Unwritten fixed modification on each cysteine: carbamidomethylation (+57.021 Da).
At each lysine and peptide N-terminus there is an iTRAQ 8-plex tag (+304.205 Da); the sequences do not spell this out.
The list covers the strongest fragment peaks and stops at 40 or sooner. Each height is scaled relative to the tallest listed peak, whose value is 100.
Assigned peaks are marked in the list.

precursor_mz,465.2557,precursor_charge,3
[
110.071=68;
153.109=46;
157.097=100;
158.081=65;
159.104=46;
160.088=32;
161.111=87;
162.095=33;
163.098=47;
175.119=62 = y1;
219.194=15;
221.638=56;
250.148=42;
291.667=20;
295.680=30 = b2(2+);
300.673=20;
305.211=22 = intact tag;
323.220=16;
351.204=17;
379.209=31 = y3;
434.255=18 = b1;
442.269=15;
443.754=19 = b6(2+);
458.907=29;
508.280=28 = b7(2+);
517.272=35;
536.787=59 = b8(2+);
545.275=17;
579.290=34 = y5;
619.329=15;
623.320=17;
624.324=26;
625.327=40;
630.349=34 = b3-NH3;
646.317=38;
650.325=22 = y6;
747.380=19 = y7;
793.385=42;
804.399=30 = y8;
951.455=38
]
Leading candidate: Q(deam)RGPAAEGFR, probability 0.99
PTMs: deamidation on Q1
Mass error: +2.6 ppm
Protein: Uncharacterized protein (PHATRDRAFT_44659, B7FUU4)
Precursor neutral mass: 1392.745 Da
Stretches of unproven order: none

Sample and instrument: Sample: Phaeodactylum tricornutum. Digestion protease: trypsin. Spectra from LTQ Orbitrap Velos.